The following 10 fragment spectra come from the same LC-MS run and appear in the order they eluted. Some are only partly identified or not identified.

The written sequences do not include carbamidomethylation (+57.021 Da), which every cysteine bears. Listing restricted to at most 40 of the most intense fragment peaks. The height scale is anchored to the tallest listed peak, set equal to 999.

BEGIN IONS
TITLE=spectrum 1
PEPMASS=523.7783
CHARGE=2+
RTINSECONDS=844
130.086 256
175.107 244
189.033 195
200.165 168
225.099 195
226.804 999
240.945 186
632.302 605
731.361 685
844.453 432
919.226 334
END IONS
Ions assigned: 632.302: y6, 731.361: y7, 844.453: y8, 130.086: y1-NH3, 175.107: a2
Rank 1: TTLVNNDAAK - 90%
Cleavages seen: 3 of 9

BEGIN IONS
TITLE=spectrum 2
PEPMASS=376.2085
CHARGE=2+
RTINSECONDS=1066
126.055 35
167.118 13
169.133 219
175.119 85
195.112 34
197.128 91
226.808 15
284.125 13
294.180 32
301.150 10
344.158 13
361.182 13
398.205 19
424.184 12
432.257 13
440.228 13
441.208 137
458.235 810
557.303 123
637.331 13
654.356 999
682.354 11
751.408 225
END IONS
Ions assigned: 175.119: y1, 361.182: y3, 458.235: y4, 557.303: y5, 654.356: y6, 195.112: b2, 294.180: b3, 344.158: y3-NH3, 440.228: y4-H2O, 441.208: y4-NH3, 637.331: y6-NH3, 167.118: a2, 751.408: precursor, 169.133: int PV-CO, 197.128: int PV, 284.125: int PGE
Rank 1: PPVPGER - 99%
Cleavages seen: 5 of 6
Cleavage: one end was not made by the enzyme

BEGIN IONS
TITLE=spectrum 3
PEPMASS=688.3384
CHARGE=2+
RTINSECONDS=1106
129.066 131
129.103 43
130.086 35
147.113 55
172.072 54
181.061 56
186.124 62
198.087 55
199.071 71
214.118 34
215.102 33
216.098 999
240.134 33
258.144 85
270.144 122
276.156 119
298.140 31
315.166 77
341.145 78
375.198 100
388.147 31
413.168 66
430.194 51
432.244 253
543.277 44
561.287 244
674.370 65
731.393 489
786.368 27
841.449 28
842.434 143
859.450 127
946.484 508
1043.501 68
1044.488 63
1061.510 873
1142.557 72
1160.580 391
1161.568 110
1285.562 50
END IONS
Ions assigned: 147.113: y1, 276.156: y2, 432.244: y4, 561.287: y5, 674.370: y6, 731.393: y7, 859.450: y8, 946.484: y9, 1061.510: y10, 1160.580: y11, 216.098: b2, 315.166: b3, 430.194: b4, 129.103: y1-H2O, 130.086: y1-NH3, 258.144: y2-H2O, 543.277: y5-H2O, 1043.501: y10-H2O, 1044.488: y10-NH3, 198.087: b2-H2O, 199.071: b2-NH3, 298.140: b3-NH3, 413.168: b4-NH3, 186.124: int NV-CO, 214.118: int NV, 215.102: int VD, 388.147: int DSQG
Rank 1: TNVDSQGIEGVEK - 99%
Cleavages seen: 10 of 12
Cleavage: one end was not made by the enzyme

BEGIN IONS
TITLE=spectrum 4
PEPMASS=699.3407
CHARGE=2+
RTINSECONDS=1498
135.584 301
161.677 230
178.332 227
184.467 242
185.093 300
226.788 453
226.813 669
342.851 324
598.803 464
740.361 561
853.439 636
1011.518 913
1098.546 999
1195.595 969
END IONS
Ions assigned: 740.361: y6, 853.439: y7, 1011.518: y9, 1098.546: y10, 1195.595: y11, 185.093: int PS
Rank 1: AMPSSALVDTYSR - 90%
Cleavages seen: 5 of 12
Cleavage: one end was not made by the enzyme

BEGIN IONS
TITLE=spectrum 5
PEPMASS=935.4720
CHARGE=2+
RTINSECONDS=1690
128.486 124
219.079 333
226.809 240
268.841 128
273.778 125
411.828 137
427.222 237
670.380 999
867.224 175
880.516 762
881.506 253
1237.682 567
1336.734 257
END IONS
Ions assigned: 670.380: y6, 880.516: y8, 1237.682: y11, 1336.734: y12, 219.079: b2, 427.222: int PVET
Rank 1: M[Oxidation]ASNNVELDPIPVETPK - 90%
Cleavages seen: 5 of 16

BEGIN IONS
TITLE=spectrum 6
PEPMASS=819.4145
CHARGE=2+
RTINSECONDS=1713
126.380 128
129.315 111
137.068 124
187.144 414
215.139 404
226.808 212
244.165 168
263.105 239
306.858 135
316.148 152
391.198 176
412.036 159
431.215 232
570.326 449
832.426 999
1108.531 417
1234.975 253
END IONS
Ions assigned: 263.105: y2, 391.198: y3, 832.426: y8, 1108.531: y10, 215.139: b2, 431.215: b4, 187.144: a2, 316.148: int TDV, 570.326: int PGSTVK
Rank 1: TITDVFEPGSTVKPM[Oxidation] - 65%; else TITDVFEPGSTVKP[Oxidation]M - 20%
Same sequence; the site is what is uncertain.

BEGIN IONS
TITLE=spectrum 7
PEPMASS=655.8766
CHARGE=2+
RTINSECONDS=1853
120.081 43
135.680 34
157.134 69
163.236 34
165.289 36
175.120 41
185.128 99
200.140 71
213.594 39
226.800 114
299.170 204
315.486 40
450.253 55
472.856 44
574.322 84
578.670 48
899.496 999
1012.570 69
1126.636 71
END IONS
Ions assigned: 175.120: y1, 574.322: y5, 899.496: y8, 450.253: y8++, 1012.570: y9, 1126.636: y10, 185.128: b2, 299.170: b3, 157.134: a2
Rank 1: ALNIPLDQLSAR - 90%
Cleavages seen: 5 of 11
Cleavage: one end was not made by the enzyme

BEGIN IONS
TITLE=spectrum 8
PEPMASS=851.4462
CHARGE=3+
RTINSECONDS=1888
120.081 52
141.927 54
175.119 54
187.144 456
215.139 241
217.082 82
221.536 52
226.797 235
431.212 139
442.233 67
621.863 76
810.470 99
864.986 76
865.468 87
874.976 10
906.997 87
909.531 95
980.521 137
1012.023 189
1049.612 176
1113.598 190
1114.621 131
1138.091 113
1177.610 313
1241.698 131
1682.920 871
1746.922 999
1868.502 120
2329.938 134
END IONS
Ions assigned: 175.119: y1, 1177.610: y10, 1746.922: y16, 1012.023: y18++, 215.139: b2, 431.212: b4, 1241.698: y11-CH4SO, 1682.920: y16-CH4SO, 187.144: a2, 217.082: int TD, 442.233: int PGSTV, 120.081: imm. F
Rank 1: TITDVFEPGSTVKPM[Oxidation]VVM[Oxidation]TALQR - 35%

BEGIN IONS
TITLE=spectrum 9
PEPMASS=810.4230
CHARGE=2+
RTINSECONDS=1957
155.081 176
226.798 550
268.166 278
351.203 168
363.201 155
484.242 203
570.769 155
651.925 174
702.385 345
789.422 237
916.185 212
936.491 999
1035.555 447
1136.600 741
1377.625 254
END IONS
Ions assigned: 363.201: y3, 789.422: y7, 936.491: y8, 1035.555: y9, 1136.600: y10, 702.385: y13++, 484.242: b5, 155.081: int PG, 268.166: int PGL
Rank 1: TDPGLTVFNNVVTSR - 90%
Cleavages seen: 6 of 14

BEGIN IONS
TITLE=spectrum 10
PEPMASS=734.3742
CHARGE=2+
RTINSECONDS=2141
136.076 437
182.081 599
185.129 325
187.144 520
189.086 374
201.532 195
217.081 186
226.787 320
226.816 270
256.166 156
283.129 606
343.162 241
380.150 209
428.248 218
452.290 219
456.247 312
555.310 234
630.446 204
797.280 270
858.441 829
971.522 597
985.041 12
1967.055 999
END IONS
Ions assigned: 182.081: y1, 283.129: y2, 185.129: b2, 858.441: b9, 971.522: b10, 380.150: y3-H2O, 452.290: b5-CH4SO, 189.086: int DT-CO, 217.081: int DT, 256.166: int ALA, 343.162: int PSSA, 456.247: int PSSAL, 136.076: imm. Y
Rank 1: LALAM[Oxidation]PSSALVDTY - 80%; else LALAMP[Oxidation]SSALVDTY - 10%
Same sequence; the site is what is uncertain.

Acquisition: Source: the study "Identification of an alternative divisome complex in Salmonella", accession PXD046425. The sample was taken from Salmonella enterica subsp. enterica serovar Typhimurium str. SL1344. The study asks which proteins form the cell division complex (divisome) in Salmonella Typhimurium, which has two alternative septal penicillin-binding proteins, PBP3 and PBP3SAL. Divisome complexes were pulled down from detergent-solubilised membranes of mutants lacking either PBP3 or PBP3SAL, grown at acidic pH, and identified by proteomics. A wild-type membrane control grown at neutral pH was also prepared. Conditions of this sample: strain: SL1344; material: membrane protein pull-down; genotype: deletion of PBP3SAL; medium: LB pH 4.6; time: mid-exponential phase; extract: NP-40 solubilised membrane proteins. Cleaved with trypsin. The instrument in this experiment was Orbitrap Exploris 240.